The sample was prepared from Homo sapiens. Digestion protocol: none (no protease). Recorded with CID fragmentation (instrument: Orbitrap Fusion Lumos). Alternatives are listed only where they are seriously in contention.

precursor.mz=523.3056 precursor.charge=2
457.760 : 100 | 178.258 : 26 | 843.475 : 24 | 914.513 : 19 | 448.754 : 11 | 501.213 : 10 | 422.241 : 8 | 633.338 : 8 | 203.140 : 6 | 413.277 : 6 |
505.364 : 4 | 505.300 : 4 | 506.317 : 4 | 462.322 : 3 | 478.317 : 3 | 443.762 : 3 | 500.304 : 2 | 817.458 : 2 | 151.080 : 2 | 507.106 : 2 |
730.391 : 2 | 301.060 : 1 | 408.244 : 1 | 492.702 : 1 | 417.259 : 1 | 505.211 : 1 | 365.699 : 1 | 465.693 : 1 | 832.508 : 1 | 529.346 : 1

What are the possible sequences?
RLFTDPLAL - secure, 99%

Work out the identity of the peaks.
203.140 = y2; 413.277 = y4; 417.259 = b3; 633.338 = b5; 730.391 = b6; 365.699 = b6++; 843.475 = b7; 422.241 = b7++; 914.513 = b8; 457.760 = b8++; 500.304 = b4-H2O; 448.754 = b8-H2O++

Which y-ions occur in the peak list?
y2 and y4.

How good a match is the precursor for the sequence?
The calculated m/z is 523.3057, so the error is -0.1 ppm.